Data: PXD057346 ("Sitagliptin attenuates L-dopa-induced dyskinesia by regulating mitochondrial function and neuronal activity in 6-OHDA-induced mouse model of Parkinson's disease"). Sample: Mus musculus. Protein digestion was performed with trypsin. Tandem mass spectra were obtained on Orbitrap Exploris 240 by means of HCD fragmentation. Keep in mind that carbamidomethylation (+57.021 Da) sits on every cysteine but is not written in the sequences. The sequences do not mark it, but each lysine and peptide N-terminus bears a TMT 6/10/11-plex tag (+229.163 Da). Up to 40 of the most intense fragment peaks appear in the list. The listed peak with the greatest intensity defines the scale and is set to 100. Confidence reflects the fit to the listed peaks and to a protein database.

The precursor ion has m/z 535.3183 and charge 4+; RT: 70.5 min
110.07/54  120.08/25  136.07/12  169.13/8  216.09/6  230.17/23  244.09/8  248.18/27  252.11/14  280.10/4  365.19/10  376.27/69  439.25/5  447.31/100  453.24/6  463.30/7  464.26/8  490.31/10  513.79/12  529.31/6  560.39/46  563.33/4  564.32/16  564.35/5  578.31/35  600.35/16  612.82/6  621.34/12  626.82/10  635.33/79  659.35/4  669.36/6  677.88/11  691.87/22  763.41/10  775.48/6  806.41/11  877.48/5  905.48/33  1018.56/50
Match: NEVSFVIHNLPVLAK (prob. 0.99)
Precursor error: -10.5 ppm | Explained intensity: 74% | Backbone bonds with an ion: 10 of 14 | Measured neutral mass: 2137.244 Da | Order not shown by the fragments: N1-S4, P11-V12
Ion assignments:
110.07/54(imm H)  120.08/25(imm F)  136.07/12(n/a)  169.13/8(n/a)  216.09/6(n/a)  230.17/23(tag ion)  244.09/8(n/a)  248.18/27(n/a)  252.11/14(int HN)  280.10/4(n/a)  365.19/10(int IHN)  376.27/69(y1)  439.25/5(n/a)  447.31/100(y2)  453.24/6(n/a)  463.30/7(n/a)  464.26/8(n/a)  490.31/10(n/a)  513.79/12(n/a)  529.31/6(n/a)  560.39/46(y3)  563.33/4(n/a)  564.32/16(n/a)  564.35/5(n/a)  578.31/35(b8^2+)  600.35/16(n/a)  612.82/6(n/a)  621.34/12(n/a)  626.82/10(b9-NH3^2+)  635.33/79(b9^2+)  659.35/4(b4)  669.36/6(n/a)  677.88/11(n/a)  691.87/22(b10^2+)  763.41/10(n/a)  775.48/6(n/a)  806.41/11(b5)  877.48/5(a6)  905.48/33(b6)  1018.56/50(b7)